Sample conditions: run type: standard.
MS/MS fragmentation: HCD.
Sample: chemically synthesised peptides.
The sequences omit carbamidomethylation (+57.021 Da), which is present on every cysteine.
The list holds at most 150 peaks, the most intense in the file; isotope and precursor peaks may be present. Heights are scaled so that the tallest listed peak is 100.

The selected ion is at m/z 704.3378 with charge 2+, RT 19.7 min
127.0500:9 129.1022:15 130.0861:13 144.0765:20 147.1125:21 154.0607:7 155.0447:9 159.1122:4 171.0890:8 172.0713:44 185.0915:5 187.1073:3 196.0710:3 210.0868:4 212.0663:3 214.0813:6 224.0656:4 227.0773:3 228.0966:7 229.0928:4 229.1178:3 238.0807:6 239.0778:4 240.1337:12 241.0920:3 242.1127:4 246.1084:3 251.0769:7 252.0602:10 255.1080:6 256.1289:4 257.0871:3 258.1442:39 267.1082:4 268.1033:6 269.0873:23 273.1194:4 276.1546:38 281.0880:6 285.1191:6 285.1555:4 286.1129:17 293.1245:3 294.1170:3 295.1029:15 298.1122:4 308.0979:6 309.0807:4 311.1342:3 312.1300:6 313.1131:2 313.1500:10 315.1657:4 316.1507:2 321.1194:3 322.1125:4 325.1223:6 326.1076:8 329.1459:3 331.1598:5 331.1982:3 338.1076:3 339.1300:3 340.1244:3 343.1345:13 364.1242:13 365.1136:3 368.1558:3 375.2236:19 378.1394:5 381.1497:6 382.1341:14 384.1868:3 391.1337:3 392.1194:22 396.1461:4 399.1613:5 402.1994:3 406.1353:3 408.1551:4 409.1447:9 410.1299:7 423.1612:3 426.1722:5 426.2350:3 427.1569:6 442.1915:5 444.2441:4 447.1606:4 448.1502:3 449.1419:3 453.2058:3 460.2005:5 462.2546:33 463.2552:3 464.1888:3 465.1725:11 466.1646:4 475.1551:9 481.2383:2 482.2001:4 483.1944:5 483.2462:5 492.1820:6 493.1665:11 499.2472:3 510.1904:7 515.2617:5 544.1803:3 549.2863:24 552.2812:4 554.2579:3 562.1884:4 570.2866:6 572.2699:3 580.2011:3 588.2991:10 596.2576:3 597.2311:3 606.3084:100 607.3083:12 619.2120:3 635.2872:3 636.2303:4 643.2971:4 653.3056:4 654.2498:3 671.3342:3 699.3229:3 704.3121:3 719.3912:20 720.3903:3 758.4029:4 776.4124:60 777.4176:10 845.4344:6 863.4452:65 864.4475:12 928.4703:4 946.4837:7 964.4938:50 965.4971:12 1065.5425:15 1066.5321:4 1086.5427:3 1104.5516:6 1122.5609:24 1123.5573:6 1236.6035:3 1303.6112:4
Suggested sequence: NGNGTTSGIGSSVEK [0.99]
Precursor error: -1.9 ppm; Share of listed intensity explained: 64%; Precursor neutral mass: 1406.661 Da; Order not fixed by the main ion series: N1-G2
Identified fragments: {"129.10": "y1-H2O", "130.09": "y1-NH3", "144.08": "a2", "147.11": "y1", "154.06": "b2-H2O", "155.04": "b2-NH3", "159.11": "internal SV-CO", "172.07": "b2", "187.11": "internal SV", "228.10": "internal TSG-H2O", "229.09": "internal GNG", "229.12": "internal VE", "246.11": "internal TSG", "255.11": "internal NGT-H2O", "258.14": "y2-H2O", "268.10": "b3-H2O", "269.09": "b3-NH3", "273.12": "internal NGT", "276.15": "y2", "286.11": "b3", "315.17": "internal SGIG", "316.15": "internal SVE", "325.12": "b4-H2O", "326.11": "b4-NH3", "331.16": "internal GSSV", "343.13": "b4", "375.22": "y3", "426.17": "b5-H2O", "427.16": "b5-NH3", "444.24": "y4-H2O", "462.25": "y4", "463.26": "y4 iso1", "549.29": "y5", "588.30": "y6-H2O", "606.31": "y6", "607.31": "y6 iso1", "719.39": "y7", "720.39": "y7 iso1", "758.40": "y8-H2O", "776.41": "y8", "777.42": "y8 iso1", "845.43": "y9-H2O", "863.45": "y9", "864.45": "y9 iso1", "946.48": "y10-H2O", "964.49": "y10", "965.50": "y10 iso1", "1065.54": "y11", "1104.55": "y12-H2O", "1122.56": "y12", "1123.56": "y12 iso1", "1236.60": "y13"}